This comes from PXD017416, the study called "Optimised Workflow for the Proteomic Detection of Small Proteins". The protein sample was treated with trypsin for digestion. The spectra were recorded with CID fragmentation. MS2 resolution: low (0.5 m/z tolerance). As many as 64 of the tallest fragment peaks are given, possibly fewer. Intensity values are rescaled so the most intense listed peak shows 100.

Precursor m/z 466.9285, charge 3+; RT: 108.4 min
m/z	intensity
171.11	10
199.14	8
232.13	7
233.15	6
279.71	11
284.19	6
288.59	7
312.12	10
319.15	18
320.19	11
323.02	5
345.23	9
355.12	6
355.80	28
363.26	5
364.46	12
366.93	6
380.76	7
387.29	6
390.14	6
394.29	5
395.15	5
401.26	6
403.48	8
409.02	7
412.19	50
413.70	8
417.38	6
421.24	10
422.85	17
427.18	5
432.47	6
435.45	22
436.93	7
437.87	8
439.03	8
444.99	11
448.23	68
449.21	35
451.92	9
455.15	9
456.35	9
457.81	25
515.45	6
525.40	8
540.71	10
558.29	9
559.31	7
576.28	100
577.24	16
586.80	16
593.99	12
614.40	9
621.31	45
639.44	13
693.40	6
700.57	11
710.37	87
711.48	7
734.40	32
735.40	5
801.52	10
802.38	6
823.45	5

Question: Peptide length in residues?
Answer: It contains 13 residues.

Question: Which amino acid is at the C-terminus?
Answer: Arginine (R)

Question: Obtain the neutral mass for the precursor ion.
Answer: The calculation (m/z − 1.00728) × 3 returns 1397.764 Da.

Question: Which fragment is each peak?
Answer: 232.13 is y2 | 319.15 is y3 | 448.23 is y4 | 576.28 is y5 | 288.59 is y5++ | 345.23 is y6++ | 380.76 is y7++ | 437.87 is y8++ | 586.80 is y11++ | 525.40 is b5 | 639.44 is b6 | 710.37 is b7 | 355.80 is b7++ | 823.45 is b8 | 540.71 is b10++ | 558.29 is y5-H2O | 394.29 is b4-H2O | 693.40 is b7-NH3 | 412.19 is b4 or b8++ | 577.24 is y5 M+1 | 711.48 is b7 M+1

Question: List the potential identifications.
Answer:
1. VQAIINALQESGR	99%

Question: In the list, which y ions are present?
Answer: y2, y3, y4, y5, y6, y7, y8 and y11.

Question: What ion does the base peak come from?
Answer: You are looking at y5 at m/z 576.28, which corresponds to the last 5 residues (QESGR), charge 1+.

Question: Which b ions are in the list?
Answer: b5, b6, b7, b8 and b10.

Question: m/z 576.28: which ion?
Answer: The ion at m/z 576.28 is y5, corresponding to the last 5 residues (QESGR), charge 1+.